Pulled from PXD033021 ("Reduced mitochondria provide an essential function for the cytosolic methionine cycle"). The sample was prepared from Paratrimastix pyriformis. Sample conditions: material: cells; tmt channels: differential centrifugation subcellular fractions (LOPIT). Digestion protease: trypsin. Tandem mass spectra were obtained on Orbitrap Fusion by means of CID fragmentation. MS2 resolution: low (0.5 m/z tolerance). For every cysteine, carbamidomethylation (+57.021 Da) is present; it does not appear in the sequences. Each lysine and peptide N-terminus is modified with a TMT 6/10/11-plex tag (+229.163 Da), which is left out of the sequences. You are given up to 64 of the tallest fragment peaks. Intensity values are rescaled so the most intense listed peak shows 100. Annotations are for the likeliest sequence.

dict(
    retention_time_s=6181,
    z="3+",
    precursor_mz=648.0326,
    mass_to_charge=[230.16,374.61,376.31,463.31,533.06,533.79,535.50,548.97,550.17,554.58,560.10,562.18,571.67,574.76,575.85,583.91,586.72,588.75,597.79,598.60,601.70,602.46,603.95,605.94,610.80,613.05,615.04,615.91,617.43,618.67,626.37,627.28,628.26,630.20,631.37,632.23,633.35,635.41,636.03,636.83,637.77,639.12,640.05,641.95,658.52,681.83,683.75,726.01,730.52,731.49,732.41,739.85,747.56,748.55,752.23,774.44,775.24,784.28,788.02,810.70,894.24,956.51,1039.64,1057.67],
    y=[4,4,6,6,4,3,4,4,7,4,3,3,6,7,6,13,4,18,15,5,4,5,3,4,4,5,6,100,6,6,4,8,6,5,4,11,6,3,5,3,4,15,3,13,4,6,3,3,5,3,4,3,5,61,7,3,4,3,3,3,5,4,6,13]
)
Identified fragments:
* 376.31 = y1
* 463.31 = y2
* 588.75 = b8-H2O++
* 597.79 = b8++
* 639.12 = b3
* 640.05 = b3 isotope
* 641.95 = precursor-H2O+++
* 726.01 = y11++
* 748.55 = y5
* 956.51 = b6
* 1057.67 = b7
ID: YVFLFGTHPTSSK
Confidence: 0.99
Modified residues: only the fixed ones; Explained intensity: 31%; Bonds covered: 7 of 12; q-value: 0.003; From protein: Pyruvate, phosphate dikinase (PPDK, A0SNX6); Residues: 5-17; Precursor neutral mass: 1941.076 Da; Residues the ladder does not order: Y1-V2, L4-G6, P9-S11